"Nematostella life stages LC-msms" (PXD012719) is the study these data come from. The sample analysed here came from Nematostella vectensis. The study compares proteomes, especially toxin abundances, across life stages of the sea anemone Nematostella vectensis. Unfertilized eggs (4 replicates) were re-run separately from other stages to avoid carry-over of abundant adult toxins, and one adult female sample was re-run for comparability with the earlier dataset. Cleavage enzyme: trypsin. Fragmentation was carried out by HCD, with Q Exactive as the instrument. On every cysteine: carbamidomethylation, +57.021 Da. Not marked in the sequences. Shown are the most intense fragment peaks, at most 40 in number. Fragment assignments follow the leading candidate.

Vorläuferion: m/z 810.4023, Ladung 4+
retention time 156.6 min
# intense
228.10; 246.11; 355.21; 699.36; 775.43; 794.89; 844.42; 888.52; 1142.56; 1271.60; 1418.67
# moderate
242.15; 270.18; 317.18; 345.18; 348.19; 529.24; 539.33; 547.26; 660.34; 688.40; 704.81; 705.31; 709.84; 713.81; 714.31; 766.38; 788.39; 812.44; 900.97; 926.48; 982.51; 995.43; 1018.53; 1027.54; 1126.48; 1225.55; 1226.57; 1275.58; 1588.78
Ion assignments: y3 +HAK 355.21 | y5 +AI 539.33 | y6 +C 699.36 | y7 +L 812.44 | y8 +N 926.48 | y9 +T 1027.54 | y10 +D 1142.56 | y11 +E 1271.60 | y12 +F 1418.67 | y12²⁺ 709.84 | y13²⁺ +L 766.38 | y14 +G 1588.78 | y14²⁺ 794.89 | y15²⁺ +V 844.42 | y16²⁺ +L 900.97 | y17²⁺ +Y 982.51 | b3 +SSA 246.11 | b4 +V 345.18 | b6 +MA 547.26 | b7 +L 660.34 | b8 +Q 788.39 | b13 1275.58 | b3-H2O 228.10 | b6-H2O 529.24 | a4 317.18 | LQ internal 242.15 | LVG internal 270.18 | AYL internal 348.19
Rank 1: SSAVMALQEASEAYLVGLFEDTNLCAIHAK
Confidence: 0.99
PTMs: only the fixed ones
Chemical formula: C141H224N36O47S2
Backbone bonds with an ion: 19 of 29
Precursor neutral mass: 3237.580 Da
Cleavage: one end was not made by the enzyme
Stretches of unproven order: S1-A3, M5-A6, E9-A13, A26-I27, H28-K30